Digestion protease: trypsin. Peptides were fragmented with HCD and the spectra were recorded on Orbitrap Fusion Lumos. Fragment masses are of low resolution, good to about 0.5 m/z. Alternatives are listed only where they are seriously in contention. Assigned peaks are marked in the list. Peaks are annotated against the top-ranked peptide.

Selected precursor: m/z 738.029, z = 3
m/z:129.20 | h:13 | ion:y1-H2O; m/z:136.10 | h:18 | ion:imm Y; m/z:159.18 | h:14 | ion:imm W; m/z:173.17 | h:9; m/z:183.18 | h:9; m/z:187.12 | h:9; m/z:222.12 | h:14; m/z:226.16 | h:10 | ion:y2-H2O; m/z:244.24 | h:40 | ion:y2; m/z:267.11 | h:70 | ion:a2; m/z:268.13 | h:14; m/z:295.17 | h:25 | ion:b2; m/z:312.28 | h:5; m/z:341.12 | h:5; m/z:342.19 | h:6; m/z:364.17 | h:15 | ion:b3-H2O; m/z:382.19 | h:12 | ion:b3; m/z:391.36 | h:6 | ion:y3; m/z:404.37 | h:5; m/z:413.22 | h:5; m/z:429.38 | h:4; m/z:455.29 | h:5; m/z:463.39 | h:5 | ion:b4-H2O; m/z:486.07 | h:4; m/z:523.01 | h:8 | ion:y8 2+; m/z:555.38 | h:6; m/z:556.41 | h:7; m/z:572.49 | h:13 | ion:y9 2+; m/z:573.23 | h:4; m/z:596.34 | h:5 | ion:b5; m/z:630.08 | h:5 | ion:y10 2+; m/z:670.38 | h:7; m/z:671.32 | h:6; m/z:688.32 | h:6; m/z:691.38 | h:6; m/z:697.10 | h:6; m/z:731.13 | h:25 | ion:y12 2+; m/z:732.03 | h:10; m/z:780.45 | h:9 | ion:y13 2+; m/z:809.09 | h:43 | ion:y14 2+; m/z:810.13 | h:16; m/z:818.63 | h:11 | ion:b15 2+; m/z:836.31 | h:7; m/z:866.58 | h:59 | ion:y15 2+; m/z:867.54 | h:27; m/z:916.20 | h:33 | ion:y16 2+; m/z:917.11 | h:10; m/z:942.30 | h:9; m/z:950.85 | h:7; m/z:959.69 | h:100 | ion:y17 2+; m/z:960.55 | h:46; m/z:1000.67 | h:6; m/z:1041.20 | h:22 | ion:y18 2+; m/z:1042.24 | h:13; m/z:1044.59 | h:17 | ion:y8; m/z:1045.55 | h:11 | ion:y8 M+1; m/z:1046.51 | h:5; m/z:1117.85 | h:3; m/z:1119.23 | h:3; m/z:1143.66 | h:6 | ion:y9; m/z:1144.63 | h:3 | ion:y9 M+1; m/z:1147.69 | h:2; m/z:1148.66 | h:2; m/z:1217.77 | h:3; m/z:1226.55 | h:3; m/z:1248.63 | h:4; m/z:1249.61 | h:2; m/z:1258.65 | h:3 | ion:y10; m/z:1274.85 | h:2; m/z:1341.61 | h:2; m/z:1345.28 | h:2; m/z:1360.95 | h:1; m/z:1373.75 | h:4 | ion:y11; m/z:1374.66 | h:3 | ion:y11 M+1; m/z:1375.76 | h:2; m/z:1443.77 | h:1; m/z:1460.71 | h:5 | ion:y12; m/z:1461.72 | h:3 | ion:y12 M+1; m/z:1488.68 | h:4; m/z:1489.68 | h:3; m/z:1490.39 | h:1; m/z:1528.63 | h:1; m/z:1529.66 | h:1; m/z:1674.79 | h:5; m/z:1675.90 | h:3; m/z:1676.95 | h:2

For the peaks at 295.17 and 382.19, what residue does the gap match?
The gap equals 87.02 and corresponds to serine (S), which has a residue mass of 87.03.

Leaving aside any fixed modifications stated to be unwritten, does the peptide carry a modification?
None to report.

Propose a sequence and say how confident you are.
MYSVDGVSDDVPIRTWFPK
Match confidence: confident

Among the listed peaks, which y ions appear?
y2, y3, y8, y9, y10, y11, y12, y13, y14, y15, y16, y17 and y18.

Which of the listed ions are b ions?
b2, b3, b5 and b15.

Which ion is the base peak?
m/z 959.69 corresponds to y17 2+, i.e. the last 17 residues (SVDGVSDDVPIRTWFPK), charge 2+.

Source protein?
NMDA receptor synaptonuclear signaling and neuronal migration factor (Nsmf, Q99NF2), residues 204 to 222.